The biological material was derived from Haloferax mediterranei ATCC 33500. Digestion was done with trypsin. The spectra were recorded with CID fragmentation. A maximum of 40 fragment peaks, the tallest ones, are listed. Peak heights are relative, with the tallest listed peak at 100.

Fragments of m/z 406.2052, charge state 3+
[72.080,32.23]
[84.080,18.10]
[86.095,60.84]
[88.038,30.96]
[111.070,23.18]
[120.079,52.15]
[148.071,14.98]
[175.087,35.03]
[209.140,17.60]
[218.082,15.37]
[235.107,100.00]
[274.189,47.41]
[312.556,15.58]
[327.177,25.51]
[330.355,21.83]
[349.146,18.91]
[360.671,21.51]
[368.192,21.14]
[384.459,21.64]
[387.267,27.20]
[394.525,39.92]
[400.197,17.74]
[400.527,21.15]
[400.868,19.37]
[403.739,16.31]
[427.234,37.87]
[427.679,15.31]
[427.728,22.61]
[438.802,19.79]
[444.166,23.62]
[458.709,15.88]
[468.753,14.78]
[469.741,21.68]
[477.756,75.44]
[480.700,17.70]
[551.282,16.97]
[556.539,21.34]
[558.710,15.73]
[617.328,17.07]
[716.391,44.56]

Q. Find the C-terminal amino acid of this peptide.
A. R, that is, arginine.

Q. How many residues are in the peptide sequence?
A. Its length is 10 residues.

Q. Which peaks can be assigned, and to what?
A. 274.189 -> y_2; 387.267 -> y_3; 617.328 -> y_5; 716.391 -> y_6; 427.234 -> y_7++; 477.756 -> y_8++; 551.282 -> y_9++; 468.753 -> y_8-H2O++; 349.146 -> b_6-H2O++; 88.038 -> a_1; 235.107 -> a_2; 400.197 -> p-H2O+++; 400.527 -> p-NH3+++; 72.080 -> imm. V; 86.095 -> imm. L/I; 120.079 -> imm. F

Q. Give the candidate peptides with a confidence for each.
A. DFTHVDDIVR, almost certain

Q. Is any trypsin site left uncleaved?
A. None were missed.